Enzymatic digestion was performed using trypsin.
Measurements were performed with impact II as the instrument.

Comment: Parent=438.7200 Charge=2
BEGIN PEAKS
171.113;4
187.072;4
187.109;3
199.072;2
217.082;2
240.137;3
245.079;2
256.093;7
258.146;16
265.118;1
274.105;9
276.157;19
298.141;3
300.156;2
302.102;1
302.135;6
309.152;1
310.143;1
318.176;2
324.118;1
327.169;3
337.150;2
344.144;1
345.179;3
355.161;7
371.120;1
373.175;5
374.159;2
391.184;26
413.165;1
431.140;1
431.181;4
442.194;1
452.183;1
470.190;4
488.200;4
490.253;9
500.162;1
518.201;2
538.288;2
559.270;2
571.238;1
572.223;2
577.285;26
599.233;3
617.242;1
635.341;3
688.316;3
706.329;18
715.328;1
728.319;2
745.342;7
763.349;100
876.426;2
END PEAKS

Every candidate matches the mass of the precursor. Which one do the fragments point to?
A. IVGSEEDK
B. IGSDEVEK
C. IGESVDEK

Answer: C

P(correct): 0.99
Peak assignments:
171.113,b2
187.072,int GE
187.109,int SV
199.072,int ES-H2O
217.082,int ES
245.079,int DE
256.093,int GES-H2O
258.146,y2-H2O
274.105,int GES
276.157,y2
300.156,b3
302.135,int SVD
344.144,int VDE
373.175,y3-H2O
374.159,y3-NH3
391.184,y3
431.181,int ESVD
490.253,y4
559.270,y5-H2O
577.285,y5
688.316,y6-H2O
706.329,y6
745.342,y7-H2O
763.349,y7